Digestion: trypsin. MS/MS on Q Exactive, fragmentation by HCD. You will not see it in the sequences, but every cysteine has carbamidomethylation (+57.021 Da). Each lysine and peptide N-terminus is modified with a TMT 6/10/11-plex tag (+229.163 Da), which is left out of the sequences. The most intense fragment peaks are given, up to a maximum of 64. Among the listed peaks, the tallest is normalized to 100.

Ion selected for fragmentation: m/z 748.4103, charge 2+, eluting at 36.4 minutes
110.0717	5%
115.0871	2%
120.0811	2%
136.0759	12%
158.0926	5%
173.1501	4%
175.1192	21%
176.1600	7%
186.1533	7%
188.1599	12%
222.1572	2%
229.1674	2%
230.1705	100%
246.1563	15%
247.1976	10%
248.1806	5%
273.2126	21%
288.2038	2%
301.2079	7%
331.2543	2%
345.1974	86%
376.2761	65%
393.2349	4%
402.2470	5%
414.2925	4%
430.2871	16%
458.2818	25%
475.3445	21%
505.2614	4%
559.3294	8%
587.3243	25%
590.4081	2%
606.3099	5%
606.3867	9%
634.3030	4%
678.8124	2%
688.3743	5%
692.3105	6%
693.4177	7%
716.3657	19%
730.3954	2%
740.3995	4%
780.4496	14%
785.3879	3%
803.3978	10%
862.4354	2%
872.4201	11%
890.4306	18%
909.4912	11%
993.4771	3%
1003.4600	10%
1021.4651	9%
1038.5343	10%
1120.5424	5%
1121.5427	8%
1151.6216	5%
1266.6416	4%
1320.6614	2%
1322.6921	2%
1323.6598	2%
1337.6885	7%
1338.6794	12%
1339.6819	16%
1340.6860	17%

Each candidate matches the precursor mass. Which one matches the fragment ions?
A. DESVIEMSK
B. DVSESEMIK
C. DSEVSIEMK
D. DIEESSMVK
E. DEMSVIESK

Answer: D
Matches among the b and y ions: 4 for A, 4 for B, 4 for C, 16 for D and 5 for E.

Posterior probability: 0.99
Peaks accounted for:
* 376.2761 = y1
* 475.3445 = y2
* 606.3867 = y3
* 693.4177 = y4
* 780.4496 = y5
* 909.4912 = y6
* 1038.5343 = y7
* 1151.6216 = y8
* 345.1974 = b1
* 458.2818 = b2
* 587.3243 = b3
* 716.3657 = b4
* 803.3978 = b5
* 890.4306 = b6
* 1021.4651 = b7
* 1120.5424 = b8
* 785.3879 = b5-H2O
* 872.4201 = b6-H2O
* 1003.4600 = b7-H2O
* 430.2871 = a2
* 559.3294 = a3
* 688.3743 = a4
* 862.4354 = a6
* 993.4771 = a7
* 230.1705 = tag ion